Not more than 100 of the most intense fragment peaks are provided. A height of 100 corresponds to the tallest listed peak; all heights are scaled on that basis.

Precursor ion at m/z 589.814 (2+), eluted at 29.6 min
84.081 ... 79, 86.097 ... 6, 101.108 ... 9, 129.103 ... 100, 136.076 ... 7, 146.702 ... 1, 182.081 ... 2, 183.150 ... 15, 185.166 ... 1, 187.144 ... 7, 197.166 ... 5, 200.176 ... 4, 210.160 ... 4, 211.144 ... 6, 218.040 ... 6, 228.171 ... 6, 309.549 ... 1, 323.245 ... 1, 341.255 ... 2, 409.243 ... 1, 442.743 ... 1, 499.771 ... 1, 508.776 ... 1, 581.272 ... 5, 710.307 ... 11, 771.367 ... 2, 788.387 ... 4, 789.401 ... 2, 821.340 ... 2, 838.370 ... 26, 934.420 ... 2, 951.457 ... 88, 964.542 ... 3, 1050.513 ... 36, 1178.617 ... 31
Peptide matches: {"KVLQERENY": "very strong, 99%"}
Modified residues: none | Formula: C51H83N15O17 | Theoretical neutral mass: 1177.6091 Da | Explained intensity: 68% | Bonds covered: 6 of 8 | Taxon: Homo sapiens | Precursor neutral mass: 1177.613 Da
Peak annotations: {"y(1)": 182.081, "y(4)": 581.272, "y(5)": 710.307, "y(6)": 838.370, "y(7)": 951.457, "y(8)": 1050.513, "b(2)": 228.171, "b(3)": 341.255, "y(6)-NH3": 821.340, "y(7)-NH3": 934.420, "b(2)-H2O": 210.160, "b(2)-NH3": 211.144, "b(3)-H2O": 323.245, "a(1)": 101.108, "a(2)": 200.176, "prec": 1178.617, "immonium K-NH3": 84.081, "immonium L/I": 86.097, "immonium Y": 136.076}

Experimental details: The sample was obtained from Homo sapiens. Conditions of this sample: extract: MHC class I immunoprecipitated peptides. Keep in mind that nobody digested this sample with a protease before measuring it. Which instrument? orbitrap.